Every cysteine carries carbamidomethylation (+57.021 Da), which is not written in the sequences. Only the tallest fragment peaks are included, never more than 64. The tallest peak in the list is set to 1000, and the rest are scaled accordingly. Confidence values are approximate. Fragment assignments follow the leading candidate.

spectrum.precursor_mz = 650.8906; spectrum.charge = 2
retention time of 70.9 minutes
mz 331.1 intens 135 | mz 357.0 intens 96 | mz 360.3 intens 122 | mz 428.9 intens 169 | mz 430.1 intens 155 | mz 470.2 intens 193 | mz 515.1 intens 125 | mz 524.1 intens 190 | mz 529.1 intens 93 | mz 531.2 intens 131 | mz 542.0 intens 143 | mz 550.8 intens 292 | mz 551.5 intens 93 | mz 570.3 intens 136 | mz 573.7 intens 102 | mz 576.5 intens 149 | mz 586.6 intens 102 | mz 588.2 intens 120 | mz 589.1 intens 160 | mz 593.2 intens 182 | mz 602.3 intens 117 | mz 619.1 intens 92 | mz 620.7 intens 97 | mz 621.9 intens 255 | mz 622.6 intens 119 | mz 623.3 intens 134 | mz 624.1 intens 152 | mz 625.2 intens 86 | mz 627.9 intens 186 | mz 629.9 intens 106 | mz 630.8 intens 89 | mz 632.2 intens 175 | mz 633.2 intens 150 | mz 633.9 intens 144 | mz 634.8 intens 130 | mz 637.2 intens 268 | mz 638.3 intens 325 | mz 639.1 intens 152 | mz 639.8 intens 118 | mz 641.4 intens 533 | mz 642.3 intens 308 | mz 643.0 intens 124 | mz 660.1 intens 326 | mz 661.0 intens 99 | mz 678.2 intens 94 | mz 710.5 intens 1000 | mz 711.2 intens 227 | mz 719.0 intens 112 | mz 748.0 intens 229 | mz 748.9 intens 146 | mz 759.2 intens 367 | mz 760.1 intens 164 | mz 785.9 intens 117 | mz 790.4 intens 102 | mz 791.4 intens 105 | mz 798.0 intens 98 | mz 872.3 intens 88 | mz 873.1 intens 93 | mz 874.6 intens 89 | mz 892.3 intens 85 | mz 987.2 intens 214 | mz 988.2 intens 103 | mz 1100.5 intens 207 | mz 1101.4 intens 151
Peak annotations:
| m/z | ion |
|---|---|
| 331.1 | y3+ |
| 428.9 | b4+ |
| 524.1 | b5-H2O+ |
| 531.2 | y5+ |
| 542.0 | b5+ |
| 550.8 | y10++ |
| 660.1 | y6+ |
| 661.0 | y6+ iso1 |
| 759.2 | y7+ |
| 760.1 | y7+ iso1 |
| 872.3 | y8+ |
| 987.2 | y9+ |
| 988.2 | y9+ iso1 |
| 1100.5 | y10+ |
| 1101.4 | y10+ iso1 |
Hits:
- VTIDLVETVLAK [0.99]
Chemical formula: C59H105N13O19
Theoretical neutral mass: 1299.7650 Da
Precursor error: +1.3 ppm
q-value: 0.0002
Order not fixed by the main ion series: V1-T2, T8-V9, L10-K12

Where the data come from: Untargeted LC-MS runs of samples labelled Opuntia (prickly pear cactus), in two groups coded E and EndoR that were acquired on different occasions. The enzyme used for digestion was trypsin. The experiment used CID for fragmentation. MS2 resolution: low (0.5 m/z tolerance).